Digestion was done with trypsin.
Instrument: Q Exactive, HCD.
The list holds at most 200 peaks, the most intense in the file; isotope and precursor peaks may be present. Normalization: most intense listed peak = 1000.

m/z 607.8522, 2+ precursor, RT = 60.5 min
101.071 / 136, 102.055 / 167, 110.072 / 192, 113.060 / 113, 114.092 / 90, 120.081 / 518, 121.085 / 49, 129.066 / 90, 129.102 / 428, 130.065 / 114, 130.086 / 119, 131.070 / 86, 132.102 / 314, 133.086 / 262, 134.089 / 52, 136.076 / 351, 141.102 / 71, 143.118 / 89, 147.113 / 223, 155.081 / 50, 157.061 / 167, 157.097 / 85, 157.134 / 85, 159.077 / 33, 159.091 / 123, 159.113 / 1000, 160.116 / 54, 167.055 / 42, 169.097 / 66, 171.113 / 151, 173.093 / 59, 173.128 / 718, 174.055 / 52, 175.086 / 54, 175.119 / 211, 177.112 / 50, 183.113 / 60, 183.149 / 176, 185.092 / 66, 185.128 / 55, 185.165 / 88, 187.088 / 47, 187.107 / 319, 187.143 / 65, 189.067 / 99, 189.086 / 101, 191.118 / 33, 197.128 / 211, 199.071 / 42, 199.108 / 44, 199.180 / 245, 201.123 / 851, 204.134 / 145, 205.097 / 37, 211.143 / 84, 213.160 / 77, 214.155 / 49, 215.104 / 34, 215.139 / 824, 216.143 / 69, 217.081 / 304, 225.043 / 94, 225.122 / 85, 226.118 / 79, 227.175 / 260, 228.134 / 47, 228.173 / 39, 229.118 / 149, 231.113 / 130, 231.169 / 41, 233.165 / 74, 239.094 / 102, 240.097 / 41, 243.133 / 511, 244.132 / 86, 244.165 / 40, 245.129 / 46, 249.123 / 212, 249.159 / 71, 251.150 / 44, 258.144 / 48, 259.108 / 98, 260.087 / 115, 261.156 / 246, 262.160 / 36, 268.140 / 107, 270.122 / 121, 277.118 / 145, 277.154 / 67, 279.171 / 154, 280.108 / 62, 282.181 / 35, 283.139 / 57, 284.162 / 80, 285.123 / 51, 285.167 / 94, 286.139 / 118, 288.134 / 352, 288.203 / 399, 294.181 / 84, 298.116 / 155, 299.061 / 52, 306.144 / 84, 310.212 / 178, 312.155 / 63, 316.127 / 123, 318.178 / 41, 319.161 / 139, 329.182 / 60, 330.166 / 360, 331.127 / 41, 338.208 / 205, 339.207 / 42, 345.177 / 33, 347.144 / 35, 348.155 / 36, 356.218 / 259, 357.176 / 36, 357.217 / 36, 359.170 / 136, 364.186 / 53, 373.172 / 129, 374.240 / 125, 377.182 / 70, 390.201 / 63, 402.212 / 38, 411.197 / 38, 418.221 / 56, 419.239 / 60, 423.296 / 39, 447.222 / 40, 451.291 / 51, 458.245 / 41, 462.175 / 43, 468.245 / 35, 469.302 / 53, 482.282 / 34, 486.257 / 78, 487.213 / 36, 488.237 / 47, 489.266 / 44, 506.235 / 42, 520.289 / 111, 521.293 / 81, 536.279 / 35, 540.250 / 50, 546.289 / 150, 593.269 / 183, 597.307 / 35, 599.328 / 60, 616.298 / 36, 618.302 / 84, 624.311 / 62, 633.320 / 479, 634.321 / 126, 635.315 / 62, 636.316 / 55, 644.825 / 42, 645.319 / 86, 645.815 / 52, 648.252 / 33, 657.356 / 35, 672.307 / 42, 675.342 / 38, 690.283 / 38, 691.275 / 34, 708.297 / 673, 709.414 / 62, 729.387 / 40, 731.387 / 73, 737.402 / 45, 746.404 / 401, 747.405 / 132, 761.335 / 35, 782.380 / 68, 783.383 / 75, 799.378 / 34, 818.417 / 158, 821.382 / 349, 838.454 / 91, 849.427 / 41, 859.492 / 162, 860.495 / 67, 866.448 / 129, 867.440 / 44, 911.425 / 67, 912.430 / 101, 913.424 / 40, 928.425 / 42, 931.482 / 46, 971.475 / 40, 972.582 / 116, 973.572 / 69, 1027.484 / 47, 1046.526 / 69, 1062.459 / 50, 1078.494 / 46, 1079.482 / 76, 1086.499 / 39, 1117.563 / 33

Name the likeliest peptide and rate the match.
EILLISGDLNK (confidence 0.99)

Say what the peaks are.
102.055 (a1), 129.102 (y1-H2O), 130.086 (y1-NH3), 147.113 (y1), 215.139 (a2), 216.143 (a2+i), 225.122 (b2-H2O), 243.133 (b2), 244.132 (y2-NH3), 258.144 (int(ISG)), 260.087 (int(SGD)), 261.156 (y2), 262.160 (y2+i), 286.139 (int(GDL)), 338.208 (b3-H2O), 356.218 (b3), 373.172 (int(ISGD)), 374.240 (y3), 451.291 (b4-H2O), 469.302 (b4), 489.266 (y4), 546.289 (y5), 616.298 (y6-NH3), 633.320 (y6), 634.321 (y6+i), 746.404 (y7), 747.405 (y7+i), 859.492 (y8), 860.495 (y8+i), 972.582 (y9)

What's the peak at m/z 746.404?
Ion: y7. m/z: 746.404. Corresponds to the last 7 residues (ISGDLNK), charge 1+.

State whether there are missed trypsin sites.
Missed cleavages: none.

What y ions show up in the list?
y1, y2, y3, y4, y5, y6, y7, y8 and y9.

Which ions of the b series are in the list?
b2, b3 and b4.